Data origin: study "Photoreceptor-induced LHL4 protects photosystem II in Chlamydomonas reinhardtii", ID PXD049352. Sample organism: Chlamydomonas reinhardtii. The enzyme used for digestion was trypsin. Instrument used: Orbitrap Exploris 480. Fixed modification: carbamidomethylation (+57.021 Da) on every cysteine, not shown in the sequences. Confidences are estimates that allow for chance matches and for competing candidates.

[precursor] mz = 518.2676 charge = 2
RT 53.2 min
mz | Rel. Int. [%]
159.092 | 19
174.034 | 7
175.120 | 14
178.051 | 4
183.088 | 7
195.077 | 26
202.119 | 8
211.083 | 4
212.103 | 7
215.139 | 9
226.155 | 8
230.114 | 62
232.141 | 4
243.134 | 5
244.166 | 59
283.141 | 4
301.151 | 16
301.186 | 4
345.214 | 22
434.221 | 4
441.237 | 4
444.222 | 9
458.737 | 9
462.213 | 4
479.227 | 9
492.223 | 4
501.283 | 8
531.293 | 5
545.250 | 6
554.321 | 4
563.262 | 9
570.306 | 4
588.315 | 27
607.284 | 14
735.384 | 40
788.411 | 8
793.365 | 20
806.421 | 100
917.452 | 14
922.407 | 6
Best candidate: TQAFGWTPK
Match confidence: high, 99%
Elemental formula: C49H70N12O13
Calculated monoisotopic mass: 1034.5185 Da
Precursor error: +2.0 ppm
Explained intensity: 70%
Protein: Uncharacterized protein (CHLRE_06g251150v5, A8HYP8)
Position in protein: 92-100
Taxon: Chlamydomonas reinhardtii
Measured neutral mass: 1034.521 Da
Order taken from the database: T1-Q2, P8-K9
Matched peaks: 244.166 y2+ +PK, 345.214 y3+ +T, 531.293 y4+ +W, 588.315 y5+ +G, 735.384 y6+ +F, 806.421 y7+ +A, 230.114 b2+ +TQ, 301.151 b3+ +A, 226.155 y2-H2O+, 570.306 y5-H2O+, 788.411 y7-H2O+, 917.452 y8-NH3+, 458.737 y8-H2O++, 212.103 b2-H2O+, 283.141 b3-H2O+, 202.119 a2+, 462.213 internal-AFGW, 492.223 internal-FGWT, 159.092 W immonium